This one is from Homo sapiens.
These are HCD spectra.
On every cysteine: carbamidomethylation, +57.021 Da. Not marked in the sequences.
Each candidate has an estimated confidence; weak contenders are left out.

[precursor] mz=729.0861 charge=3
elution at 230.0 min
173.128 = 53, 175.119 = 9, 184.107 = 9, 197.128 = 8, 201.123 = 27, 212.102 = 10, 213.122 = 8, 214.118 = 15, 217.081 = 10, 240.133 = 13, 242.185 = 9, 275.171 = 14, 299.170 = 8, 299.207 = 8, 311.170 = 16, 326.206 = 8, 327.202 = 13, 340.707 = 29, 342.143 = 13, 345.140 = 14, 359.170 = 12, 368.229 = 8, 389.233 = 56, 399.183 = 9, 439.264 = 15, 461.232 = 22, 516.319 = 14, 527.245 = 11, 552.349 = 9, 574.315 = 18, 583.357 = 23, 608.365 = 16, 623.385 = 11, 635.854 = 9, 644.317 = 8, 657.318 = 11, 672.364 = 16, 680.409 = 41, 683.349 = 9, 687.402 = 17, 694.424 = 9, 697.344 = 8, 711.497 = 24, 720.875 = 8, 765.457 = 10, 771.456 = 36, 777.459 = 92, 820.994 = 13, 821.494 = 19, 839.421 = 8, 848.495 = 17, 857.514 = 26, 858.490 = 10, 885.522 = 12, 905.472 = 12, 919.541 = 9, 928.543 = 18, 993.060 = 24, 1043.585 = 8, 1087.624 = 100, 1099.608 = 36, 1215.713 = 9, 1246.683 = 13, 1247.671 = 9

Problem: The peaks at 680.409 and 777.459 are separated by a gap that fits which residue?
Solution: The two peaks differ by 97.050; this matches proline (P), residue mass 97.053.

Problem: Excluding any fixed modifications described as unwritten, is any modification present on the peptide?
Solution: Nope.

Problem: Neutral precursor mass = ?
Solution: Using (m/z − 1.00728) × 3, the mass is 2184.236 Da.

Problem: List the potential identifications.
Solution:
- SLSEQVAAALKPAAAPPPTPLR: 0.90

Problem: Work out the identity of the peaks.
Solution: 173.128 (a2) | 175.119 (y1) | 201.123 (b2) | 214.118 (internal AAA) | 217.081 (internal SE) | 240.133 (internal PAA) | 242.185 (internal LK) | 299.170 (internal QVA) | 311.170 (internal PAAA) | 327.202 (internal AAAL) | 340.707 (y6++) | 345.140 (internal SEQ) | 368.229 (y3-NH3) | 389.233 (y7++) | 399.183 (b4-H2O) | 527.245 (b5-H2O) | 583.357 (y5) | 608.365 (y12++) | 644.317 (b6) | 680.409 (y6) | 697.344 (b7-H2O) | 771.456 (y16++) | 777.459 (y7) | 820.994 (y17++) | 821.494 (y17++ isotope) | 839.421 (b9-H2O) | 848.495 (y8) | 919.541 (y9) | 993.060 (y20++) | 1087.624 (y11) | 1215.713 (y12)

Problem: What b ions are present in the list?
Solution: b2 and b6.